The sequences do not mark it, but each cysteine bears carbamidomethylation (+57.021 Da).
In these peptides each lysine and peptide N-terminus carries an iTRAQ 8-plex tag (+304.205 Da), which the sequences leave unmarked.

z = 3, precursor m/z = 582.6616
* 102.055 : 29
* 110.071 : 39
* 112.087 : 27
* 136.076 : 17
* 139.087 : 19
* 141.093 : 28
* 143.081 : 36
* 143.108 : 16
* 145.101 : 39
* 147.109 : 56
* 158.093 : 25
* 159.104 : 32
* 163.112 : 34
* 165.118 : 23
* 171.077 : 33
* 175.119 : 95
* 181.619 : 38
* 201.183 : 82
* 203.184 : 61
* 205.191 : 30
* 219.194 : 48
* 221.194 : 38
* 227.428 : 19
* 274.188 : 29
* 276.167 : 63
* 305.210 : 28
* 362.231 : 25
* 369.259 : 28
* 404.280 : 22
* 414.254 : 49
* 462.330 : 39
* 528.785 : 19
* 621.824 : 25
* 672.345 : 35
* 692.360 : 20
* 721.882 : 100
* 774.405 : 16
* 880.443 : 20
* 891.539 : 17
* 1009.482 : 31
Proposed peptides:
1. KESTSSLETR [very high]
Chemical formula: C59[13C]14H128N20[15N]2O26; Calculated monoisotopic mass: 1744.9781 Da; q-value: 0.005; Source protein: Prefoldin subunit 3 (VBP1, A0A452F989); Position in protein: 95-104; Observed mass: 1744.963 Da; Order not fixed by the main ion series: S3-T4, S5-E8
Peak identities:
| m/z | ion |
|---|---|
| 102.055 | E immonium |
| 112.087 | R-NH3 immonium |
| 158.093 | y_1-NH3 |
| 175.119 | y_1 |
| 276.167 | y_2 |
| 369.259 | b_1++ |
| 692.360 | y_6 |
| 880.443 | y_8 |
| 1009.482 | y_9 |

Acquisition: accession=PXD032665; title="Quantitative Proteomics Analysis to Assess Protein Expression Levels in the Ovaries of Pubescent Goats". organism=Capra hircus. The protein sample was treated with trypsin for digestion. Instrument = Q Exactive HF.